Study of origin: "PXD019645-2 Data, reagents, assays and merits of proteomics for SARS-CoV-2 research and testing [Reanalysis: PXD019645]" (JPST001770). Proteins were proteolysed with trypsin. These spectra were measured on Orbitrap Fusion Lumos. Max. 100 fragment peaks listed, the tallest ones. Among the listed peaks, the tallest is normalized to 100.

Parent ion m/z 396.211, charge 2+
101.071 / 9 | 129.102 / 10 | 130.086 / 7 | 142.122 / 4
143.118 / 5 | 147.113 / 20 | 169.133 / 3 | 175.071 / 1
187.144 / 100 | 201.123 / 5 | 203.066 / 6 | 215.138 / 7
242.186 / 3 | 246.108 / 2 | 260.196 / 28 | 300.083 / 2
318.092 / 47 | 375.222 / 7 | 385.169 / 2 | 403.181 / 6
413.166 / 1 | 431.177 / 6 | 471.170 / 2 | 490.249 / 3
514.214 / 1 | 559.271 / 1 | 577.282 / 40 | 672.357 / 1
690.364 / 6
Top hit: TLSDDIK
ID confidence: secure, 99%
Other possibilities: nothing close
Modified residues: none | Molecular formula: C33H58N8O14 | Matched intensity: 90% | Bonds covered: 6 of 6 | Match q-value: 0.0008 | Precursor neutral mass: 790.407 Da | Stretches of unproven order: none
Fragment ions:
m/z 129.102: y(1)-18
m/z 130.086: y(1)-17
m/z 147.113: y(1)
m/z 175.071: SD-28 internal
m/z 187.144: a(2)
m/z 201.123: LS internal
m/z 203.066: SD internal
m/z 215.138: b(2)
m/z 242.186: y(2)-18
m/z 260.196: y(2)
m/z 300.083: SDD-18 internal
m/z 318.092: SDD internal
m/z 375.222: y(3)
m/z 431.177: LSDD internal
m/z 490.249: y(4)
m/z 514.214: b(5)-18
m/z 559.271: y(5)-18
m/z 577.282: y(5)
m/z 672.357: y(6)-18
m/z 690.364: y(6)